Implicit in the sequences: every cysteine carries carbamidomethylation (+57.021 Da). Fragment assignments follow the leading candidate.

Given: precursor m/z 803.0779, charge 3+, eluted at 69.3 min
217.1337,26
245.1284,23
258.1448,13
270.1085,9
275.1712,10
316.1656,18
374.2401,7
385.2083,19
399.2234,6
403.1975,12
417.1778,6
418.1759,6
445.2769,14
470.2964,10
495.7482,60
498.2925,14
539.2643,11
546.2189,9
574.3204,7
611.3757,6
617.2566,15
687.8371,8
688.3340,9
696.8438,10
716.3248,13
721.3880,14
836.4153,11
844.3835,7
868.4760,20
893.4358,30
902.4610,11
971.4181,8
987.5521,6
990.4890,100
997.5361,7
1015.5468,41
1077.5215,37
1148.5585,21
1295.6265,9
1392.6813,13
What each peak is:
217.1337	FP-CO internal
245.1284	FP internal
258.1448	y2-NH3
270.1085	PGD internal
275.1712	y2
316.1656	PFA internal
374.2401	y3
385.2083	b4
403.1975	PFAS internal
417.1778	PGDF internal
445.2769	y4
470.2964	a5
495.7482	y9++
498.2925	b5
539.2643	y10++
546.2189	PGDFE internal
574.3204	y5
611.3757	b6
617.2566	PGDFEA internal
687.8371	y13-H2O++
688.3340	y13-NH3++
696.8438	y13++
721.3880	y6
836.4153	y7
868.4760	b9
893.4358	y8
987.5521	a10
990.4890	y9
997.5361	b10-H2O
1015.5468	b10
1077.5215	y10
1148.5585	y11
1295.6265	y12
1392.6813	y13
Peptide call: LGVDIIEAGFPFASPGDFEAVQK
How sure: 99%
Chemical formula: C112H167N25O34; Mass error: +0.5 ppm; Explained intensity: 93%; Bond coverage: 16 of 22; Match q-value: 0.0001; Taxon: Synechocystis sp.; Observed mass: 2406.212 Da; Residues whose order the peaks leave open: L1-D4, E7-G9, Q22-K23

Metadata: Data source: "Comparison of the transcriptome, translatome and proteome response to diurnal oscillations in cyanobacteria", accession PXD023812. Sample origin: Synechocystis sp. PCC 6803 substr. GT-I. Conditions of this sample: strain: PCC 6803 substrain GT-I; material: cells; medium: BG-11; setting: turbidostat photobioreactor, artificial day-night light regime, 7% CO2. The enzyme used for digestion was trypsin. Instrument and fragmentation method: Q Exactive HF, HCD.